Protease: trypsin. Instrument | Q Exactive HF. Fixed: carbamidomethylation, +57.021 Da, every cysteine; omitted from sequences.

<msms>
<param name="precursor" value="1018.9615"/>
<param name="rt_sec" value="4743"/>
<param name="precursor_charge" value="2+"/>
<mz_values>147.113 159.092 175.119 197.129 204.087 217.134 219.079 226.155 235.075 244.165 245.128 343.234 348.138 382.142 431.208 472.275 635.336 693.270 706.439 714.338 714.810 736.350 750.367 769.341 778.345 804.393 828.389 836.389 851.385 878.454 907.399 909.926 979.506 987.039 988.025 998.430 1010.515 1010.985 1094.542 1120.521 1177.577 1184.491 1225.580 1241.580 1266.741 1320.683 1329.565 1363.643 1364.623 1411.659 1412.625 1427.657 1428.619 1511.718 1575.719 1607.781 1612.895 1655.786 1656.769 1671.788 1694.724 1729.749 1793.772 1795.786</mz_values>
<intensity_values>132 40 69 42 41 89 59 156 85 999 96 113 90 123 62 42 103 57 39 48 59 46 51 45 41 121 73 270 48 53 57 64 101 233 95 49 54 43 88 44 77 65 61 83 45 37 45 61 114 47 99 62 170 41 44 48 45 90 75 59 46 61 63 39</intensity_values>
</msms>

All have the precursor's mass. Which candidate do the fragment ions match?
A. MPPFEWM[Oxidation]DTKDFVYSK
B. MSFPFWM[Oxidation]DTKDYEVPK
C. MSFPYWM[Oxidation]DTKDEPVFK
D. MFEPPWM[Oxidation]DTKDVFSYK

B, i.e. MSFPFWM[Oxidation]DTKDYEVPK. Matches (b and y ions) = 1 for A, 17 for B, 7 for C and 1 for D.

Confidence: 95%
Peak assignments: y1+ at 147.11, immonium W at 159.09, int. VP at 197.13, int. FP-CO at 217.13, b2+ at 219.08, y2-H2O+ at 226.16, y2+ at 244.17, int. FP at 245.13, y3+ at 343.23, b3-H2O+ at 348.14, int. PFW at 431.21, y4+ at 472.28, y5+ at 635.34, b11-NH3++ at 693.27, y11++ at 714.34, y6+ at 750.37, b6-H2O+ at 778.35, y13-CH4SO++ at 804.39, y13++ at 836.39, y7+ at 878.45, y14++ at 909.93, y8+ at 979.51, y9+ at 1094.54, y10-CH4SO+ at 1177.58, y10+ at 1241.58, y11+ at 1427.66, y13-CH4SO+ at 1607.78, y13+ at 1671.79, b14-CH4SO+ at 1729.75, b14+ at 1793.77